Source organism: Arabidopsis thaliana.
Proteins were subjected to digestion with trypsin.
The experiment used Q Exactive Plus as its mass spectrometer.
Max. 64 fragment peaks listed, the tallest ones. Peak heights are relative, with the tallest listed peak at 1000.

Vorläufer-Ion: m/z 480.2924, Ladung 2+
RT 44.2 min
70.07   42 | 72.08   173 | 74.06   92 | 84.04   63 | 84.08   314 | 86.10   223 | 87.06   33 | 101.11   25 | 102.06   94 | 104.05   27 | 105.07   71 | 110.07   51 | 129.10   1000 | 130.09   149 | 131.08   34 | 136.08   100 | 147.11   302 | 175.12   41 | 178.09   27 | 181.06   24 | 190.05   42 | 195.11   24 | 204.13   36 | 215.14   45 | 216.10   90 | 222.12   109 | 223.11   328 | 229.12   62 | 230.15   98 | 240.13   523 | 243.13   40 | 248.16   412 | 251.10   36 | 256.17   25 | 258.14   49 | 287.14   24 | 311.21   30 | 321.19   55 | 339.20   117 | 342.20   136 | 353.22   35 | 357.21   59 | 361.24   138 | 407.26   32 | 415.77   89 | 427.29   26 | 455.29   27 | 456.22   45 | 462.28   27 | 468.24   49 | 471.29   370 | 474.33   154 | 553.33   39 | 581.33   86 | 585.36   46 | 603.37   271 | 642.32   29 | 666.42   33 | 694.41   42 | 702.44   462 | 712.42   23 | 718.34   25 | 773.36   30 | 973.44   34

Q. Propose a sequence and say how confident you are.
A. EKVELITK
Posterior probability: 0.99

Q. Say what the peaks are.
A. 72.08 [imm V], 74.06 [imm T], 84.04 [imm E-18], 84.08 [imm K-17], 86.10 [imm L/I], 101.11 [imm K], 102.06 [a1], 129.10 [y1-18], 130.09 [y1-17], 147.11 [y1], 215.14 [IT internal], 229.12 [VE internal], 230.15 [a2], 240.13 [b2-18], 243.13 [EL internal], 248.16 [y2], 258.14 [b2], 339.20 [b3-18], 342.20 [VEL internal], 357.21 [b3], 361.24 [y3], 407.26 [y7-17^2], 415.77 [y7^2], 455.29 [VELI internal], 468.24 [b4-18], 471.29 [precursor-18^2], 474.33 [y4], 581.33 [b5-18], 585.36 [y5-18], 603.37 [y5], 694.41 [b6-18], 702.44 [y6], 712.42 [b6]

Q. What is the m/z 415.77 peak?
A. The peak at m/z 415.77 comes from y7^2, that is, the last 7 residues (KVELITK), charge 2+.